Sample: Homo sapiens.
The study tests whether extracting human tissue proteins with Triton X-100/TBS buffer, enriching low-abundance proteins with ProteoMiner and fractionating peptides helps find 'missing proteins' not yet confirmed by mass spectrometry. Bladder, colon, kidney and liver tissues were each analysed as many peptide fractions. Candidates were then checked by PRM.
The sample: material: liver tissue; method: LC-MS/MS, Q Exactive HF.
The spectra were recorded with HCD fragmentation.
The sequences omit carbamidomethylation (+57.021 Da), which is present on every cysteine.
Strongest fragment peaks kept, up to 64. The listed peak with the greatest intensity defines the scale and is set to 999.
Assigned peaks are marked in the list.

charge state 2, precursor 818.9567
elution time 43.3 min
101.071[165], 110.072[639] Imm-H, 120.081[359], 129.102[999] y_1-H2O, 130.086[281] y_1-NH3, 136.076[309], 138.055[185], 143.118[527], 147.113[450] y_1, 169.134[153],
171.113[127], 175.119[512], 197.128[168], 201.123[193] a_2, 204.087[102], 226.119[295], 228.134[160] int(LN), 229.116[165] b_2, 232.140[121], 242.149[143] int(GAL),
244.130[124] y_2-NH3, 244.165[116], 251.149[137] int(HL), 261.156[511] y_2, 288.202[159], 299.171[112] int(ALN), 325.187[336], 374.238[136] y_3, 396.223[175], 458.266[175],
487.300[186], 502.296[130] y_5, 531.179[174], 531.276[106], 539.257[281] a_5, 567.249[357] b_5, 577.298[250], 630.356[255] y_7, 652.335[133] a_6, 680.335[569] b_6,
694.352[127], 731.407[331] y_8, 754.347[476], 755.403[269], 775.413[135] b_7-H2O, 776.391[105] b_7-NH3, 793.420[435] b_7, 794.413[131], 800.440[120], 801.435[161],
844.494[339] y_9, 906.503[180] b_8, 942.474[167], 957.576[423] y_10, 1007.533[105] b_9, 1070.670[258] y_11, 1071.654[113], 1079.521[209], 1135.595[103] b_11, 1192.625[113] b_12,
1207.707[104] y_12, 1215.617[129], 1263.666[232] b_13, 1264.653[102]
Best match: VENSHLILTGAGALNK
Match confidence: 99%
Formula: C71H121N21O23
Calculated mass: 1635.8944 Da
Share of listed intensity explained: 56%
From protein: Acetyl-CoA carboxylase 1 (ACACA, Q13085)
Organism: Homo sapiens
Precursor neutral mass: 1635.899 Da
Residues the ladder does not order: V1-E2, N3-S4, G10-A11